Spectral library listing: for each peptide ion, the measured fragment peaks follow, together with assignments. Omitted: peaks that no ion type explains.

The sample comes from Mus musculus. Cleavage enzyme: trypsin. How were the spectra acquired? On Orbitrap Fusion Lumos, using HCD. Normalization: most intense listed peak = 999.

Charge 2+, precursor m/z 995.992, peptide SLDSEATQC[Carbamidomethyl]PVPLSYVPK
```
  [147.113,102] y1
  [173.128,270] a2
  [201.122,131] b2
  [244.165,999] y2
  [288.118,205] SEA internal
  [316.151,218] b3
  [343.234,217] y3
  [390.146,134] TQC[Carbamidomethyl] internal
  [514.214,195] b5-H2O
  [560.310,334] PLSYV internal
  [686.286,183] b7-H2O
  [803.465,873] y7
  [999.583,820] y9
  [1159.616,580] y10
  [1270.661,248] y11-NH3
  [1388.714,309] y12
  [1459.753,323] y13
```
Chance of being right: 99%

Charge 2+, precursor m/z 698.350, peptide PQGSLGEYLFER
```
  [136.076,53] imm Y
  [175.118,192] y1
  [198.124,107] a2
  [226.119,333] b2
  [283.140,122] b3
  [352.161,85] b4-H2O
  [370.174,103] b4
  [451.228,97] y3
  [640.824,102] y11-H2O++
  [689.829,75] parent-NH3++
  [690.337,96] parent-NH3++ M+1
  [727.379,131] y5
  [913.441,415] y7
  [1026.520,150] y8
  [1113.550,163] y9
  [1170.577,999] y10
  [1281.600,61] y11-NH3
  [1282.612,94] y11-NH3 M+1
  [1298.640,139] y11
```
Chance of being right: 99%

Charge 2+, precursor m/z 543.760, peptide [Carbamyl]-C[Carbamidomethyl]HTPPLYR
```
  [175.119,93] y1
  [341.102,200] b2
  [414.157,66] a3
  [433.238,267] y7-H2O++
  [442.152,206] b3
  [442.242,101] y7++
  [534.757,141] parent-H2O++
  [548.316,73] y4
  [628.349,51] y5-NH3
  [645.371,999] y5
  [746.421,344] y6
  [883.480,73] y7
```
Chance of being right: 90%